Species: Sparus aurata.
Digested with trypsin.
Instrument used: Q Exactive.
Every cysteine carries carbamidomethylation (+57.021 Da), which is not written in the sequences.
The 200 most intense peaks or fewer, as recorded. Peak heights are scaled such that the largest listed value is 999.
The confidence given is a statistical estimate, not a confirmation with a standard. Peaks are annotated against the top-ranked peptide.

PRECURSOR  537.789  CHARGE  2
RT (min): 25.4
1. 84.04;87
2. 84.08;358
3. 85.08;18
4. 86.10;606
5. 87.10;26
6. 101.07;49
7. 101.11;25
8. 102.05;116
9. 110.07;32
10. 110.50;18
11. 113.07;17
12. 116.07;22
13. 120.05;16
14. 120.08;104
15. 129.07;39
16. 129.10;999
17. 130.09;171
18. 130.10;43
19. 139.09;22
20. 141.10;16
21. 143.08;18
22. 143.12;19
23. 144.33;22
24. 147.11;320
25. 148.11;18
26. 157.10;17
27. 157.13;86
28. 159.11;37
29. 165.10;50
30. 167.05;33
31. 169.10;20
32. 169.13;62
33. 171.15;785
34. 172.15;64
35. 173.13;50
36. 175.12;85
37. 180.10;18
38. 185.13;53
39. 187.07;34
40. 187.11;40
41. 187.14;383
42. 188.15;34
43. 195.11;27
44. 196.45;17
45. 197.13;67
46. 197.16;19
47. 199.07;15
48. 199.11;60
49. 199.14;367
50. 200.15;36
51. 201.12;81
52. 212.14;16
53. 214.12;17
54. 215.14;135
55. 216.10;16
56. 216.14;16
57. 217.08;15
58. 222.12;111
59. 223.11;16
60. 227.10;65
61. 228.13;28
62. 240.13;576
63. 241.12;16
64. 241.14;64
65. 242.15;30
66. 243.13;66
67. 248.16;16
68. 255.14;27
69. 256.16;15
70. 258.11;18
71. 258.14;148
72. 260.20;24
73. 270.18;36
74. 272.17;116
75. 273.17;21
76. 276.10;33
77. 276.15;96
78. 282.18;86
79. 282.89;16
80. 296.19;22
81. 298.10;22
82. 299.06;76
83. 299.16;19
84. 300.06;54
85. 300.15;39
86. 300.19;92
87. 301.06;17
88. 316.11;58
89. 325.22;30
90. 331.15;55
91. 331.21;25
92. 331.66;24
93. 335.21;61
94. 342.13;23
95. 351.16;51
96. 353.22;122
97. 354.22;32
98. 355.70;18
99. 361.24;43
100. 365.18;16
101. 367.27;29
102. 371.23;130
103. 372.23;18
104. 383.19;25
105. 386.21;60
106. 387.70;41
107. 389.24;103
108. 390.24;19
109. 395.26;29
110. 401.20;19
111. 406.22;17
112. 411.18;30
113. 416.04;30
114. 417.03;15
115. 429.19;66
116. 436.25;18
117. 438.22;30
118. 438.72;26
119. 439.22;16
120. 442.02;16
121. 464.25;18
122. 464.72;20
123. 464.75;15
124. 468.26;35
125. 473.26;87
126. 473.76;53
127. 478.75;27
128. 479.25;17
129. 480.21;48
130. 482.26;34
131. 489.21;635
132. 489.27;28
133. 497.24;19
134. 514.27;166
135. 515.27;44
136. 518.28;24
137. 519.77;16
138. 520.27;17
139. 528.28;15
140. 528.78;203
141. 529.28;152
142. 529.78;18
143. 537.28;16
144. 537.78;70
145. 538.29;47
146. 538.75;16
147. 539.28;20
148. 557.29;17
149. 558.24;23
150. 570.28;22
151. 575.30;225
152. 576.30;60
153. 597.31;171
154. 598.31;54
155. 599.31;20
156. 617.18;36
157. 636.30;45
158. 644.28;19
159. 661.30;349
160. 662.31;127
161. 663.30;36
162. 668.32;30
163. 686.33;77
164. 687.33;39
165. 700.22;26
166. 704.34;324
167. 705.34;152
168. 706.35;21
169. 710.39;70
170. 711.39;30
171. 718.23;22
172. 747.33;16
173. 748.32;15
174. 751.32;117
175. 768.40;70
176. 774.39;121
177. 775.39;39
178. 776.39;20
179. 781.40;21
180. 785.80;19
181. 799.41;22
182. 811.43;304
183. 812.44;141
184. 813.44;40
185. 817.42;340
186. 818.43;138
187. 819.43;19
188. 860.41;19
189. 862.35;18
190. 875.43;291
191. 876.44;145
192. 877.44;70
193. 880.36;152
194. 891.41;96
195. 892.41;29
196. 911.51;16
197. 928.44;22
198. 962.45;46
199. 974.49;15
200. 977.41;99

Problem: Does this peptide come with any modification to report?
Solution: No, there is none to report.

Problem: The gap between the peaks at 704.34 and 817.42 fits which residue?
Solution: They sit 113.08 apart, and that matches leucine or isoleucine (L/I) (residue mass 113.08).

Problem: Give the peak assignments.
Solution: [(129.10, "y1-H2O"), (86.10, "immonium L/I"), (240.13, "b2-H2O"), (84.08, "immonium K-NH3"), (817.42, "y7"), (704.34, "y6"), (147.11, "y1"), (575.30, "y5"), (528.78, "precursor-H2O^2+"), (130.09, "y1-NH3"), (705.34, "y6 M+1"), (529.28, "precursor-H2O^2+ M+1"), (258.14, "b2"), (818.43, "y7 M+1"), (371.23, "b3"), (353.22, "b3-H2O"), (102.05, "a1"), (389.24, "y3"), (276.15, "y2"), (84.04, "immonium E-H2O"), (473.26, "y8^2+"), (686.33, "b6"), (537.78, "precursor^2+"), (429.19, "internal-IEGE"), (241.14, "b2-H2O M+1"), (576.30, "y5 M+1"), (316.11, "internal-EGE"), (473.76, "y8^2+ M+1"), (538.29, "precursor^2+ M+1"), (130.10, "y1-H2O M+1"), (687.33, "b6 M+1"), (300.15, "internal-IEG"), (482.26, "b4-H2O"), (354.22, "b3-H2O M+1"), (668.32, "b6-H2O"), (87.10, "immonium L/I M+1"), (101.11, "immonium K"), (518.28, "y4"), (799.41, "b7"), (298.10, "internal-EGE-H2O"), (781.40, "b7-H2O"), (706.35, "y6 M+2"), (819.43, "y7 M+2"), (390.24, "y3 M+1"), (85.08, "immonium K-NH3 M+1"), (372.23, "b3 M+1"), (148.11, "y1 M+1"), (529.78, "precursor-H2O^2+ M+2"), (557.29, "b5"), (241.12, "b2-NH3")]

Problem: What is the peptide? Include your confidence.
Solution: EKIEGELEK
Estimated confidence: 99%

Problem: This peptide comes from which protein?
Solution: Tyrosine 3-monooxygenase/tryptophan 5-monooxygenase activation protein, beta polypeptide like (LOC115567184, A0A671V5M6), residues 88 to 96.